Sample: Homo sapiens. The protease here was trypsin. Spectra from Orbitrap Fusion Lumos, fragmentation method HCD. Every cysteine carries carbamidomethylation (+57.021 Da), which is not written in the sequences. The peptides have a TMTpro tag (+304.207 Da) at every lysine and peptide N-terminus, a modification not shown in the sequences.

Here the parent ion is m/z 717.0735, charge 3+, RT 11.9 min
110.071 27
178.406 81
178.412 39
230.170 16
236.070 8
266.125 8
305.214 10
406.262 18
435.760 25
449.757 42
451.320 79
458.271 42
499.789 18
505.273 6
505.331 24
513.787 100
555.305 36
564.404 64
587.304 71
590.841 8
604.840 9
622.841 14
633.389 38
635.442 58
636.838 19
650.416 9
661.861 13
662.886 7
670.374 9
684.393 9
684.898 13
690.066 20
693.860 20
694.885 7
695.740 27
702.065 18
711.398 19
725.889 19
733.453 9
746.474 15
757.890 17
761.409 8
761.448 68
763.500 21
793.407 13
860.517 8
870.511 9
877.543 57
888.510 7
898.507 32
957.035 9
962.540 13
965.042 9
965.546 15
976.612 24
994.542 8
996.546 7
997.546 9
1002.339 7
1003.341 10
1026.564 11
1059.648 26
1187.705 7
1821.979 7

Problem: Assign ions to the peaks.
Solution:
451.320  y_1 +K
564.404  y_2 +L
635.442  y_3 +A
763.500  y_4 +Q
877.543  y_5 +N
976.612  y_6 +V
694.885  y_9++ +HQM[Oxidation]
406.262  b_1 +T
505.331  b_2 +V
633.389  b_3 +Q
761.448  b_4 +Q
898.507  b_5 +H
449.757  b_5++
1026.564  b_6 +Q
513.787  b_6++
587.304  b_7++ +M[Oxidation]
636.838  b_8++ +V
693.860  b_9++ +N
757.890  b_10++ +Q
793.407  b_11++ +A
746.474  y_4-NH3
860.517  y_5-NH3
1059.648  y_7-CH4SO
1187.705  y_8-CH4SO
662.886  y_9-CH4SO++
505.273  b_6-NH3++
733.453  a_4
870.511  a_5
695.740  precursor-CH4SO+++
711.398  precursor-NH3+++
266.125  int(QH)
110.071  imm. H
305.214  intact tag

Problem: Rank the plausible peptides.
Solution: TVQQHQM[Oxidation]VNQALK
Confidence: almost certain
Other possibilities: none found

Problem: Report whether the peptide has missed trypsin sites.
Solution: The peptide contains none.

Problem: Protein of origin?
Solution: BolA-like protein 3 (BOLA3, Q53S33), residues 77 to 89.

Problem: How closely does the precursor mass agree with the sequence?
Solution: Theory gives m/z 717.0730; the error is then +0.8 ppm.